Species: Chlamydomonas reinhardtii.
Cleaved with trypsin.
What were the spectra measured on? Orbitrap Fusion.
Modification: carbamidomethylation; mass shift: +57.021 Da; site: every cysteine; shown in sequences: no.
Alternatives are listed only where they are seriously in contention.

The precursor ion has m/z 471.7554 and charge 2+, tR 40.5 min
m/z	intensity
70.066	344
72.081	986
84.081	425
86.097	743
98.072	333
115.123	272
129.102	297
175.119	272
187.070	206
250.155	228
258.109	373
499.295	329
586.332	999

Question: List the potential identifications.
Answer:
  ADAVSPLNR (0.98)

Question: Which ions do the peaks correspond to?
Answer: 175.119 (y1); 499.295 (y4); 250.155 (y4++); 586.332 (y5); 187.070 (b2); 258.109 (b3); 70.066 (Imm-P); 72.081 (Imm-V); 86.097 (Imm-L/I)

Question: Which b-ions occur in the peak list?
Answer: b2 and b3.